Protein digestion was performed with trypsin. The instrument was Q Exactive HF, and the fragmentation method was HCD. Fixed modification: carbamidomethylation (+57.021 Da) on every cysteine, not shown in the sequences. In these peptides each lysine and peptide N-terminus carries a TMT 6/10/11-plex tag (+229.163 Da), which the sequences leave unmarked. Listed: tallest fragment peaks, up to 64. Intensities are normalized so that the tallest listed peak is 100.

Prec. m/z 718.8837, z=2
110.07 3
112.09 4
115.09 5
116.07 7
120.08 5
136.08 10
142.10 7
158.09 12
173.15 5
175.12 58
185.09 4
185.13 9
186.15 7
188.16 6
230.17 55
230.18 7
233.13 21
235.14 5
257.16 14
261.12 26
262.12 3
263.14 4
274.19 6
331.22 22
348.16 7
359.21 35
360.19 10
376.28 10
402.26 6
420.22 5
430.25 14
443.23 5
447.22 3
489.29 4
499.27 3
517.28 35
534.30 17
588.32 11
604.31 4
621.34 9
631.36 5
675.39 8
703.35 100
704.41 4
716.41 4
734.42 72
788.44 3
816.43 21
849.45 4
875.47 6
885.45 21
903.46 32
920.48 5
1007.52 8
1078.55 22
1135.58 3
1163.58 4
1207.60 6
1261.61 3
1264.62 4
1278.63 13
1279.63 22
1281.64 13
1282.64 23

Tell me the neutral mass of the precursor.
It comes to 1435.753 Da, via (m/z − 1.00728) × 2.

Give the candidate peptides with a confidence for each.
1. EASADLSPYVR (confident)

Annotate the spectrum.
112.09 is imm R-NH3, 136.08 is imm Y, 158.09 is y1-NH3+, 175.12 is y1+, 185.09 is internal-SP, 230.17 is intact tag, 233.13 is internal-PY-CO, 235.14 is internal-YV-CO, 257.16 is y2-NH3+, 261.12 is internal-PY, 263.14 is internal-YV, 274.19 is y2+, 331.22 is a1+, 348.16 is internal-SPY, 359.21 is b1+, 360.19 is internal-PYV, 402.26 is a2+, 420.22 is y3-NH3+, 430.25 is b2+, 447.22 is internal-SPYV, 489.29 is a3+, 499.27 is b3-H2O+, 517.28 is b3+, 534.30 is y4+, 588.32 is b4+, 604.31 is y5-NH3+, 621.34 is y5+, 703.35 is b5+, 716.41 is y6-H2O+, 734.42 is y6+, 788.44 is a6+, 816.43 is b6+, 849.45 is y7+, 875.47 is a7+, 885.45 is b7-H2O+, 903.46 is b7+, 920.48 is y8+, 1007.52 is y9+, 1078.55 is y10+, 1135.58 is a9+, 1163.58 is b9+

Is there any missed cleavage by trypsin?
The peptide contains none.

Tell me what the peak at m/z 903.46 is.
The peak at m/z 903.46 belongs to b7+, i.e. the first 7 residues (EASADLS), charge 1+.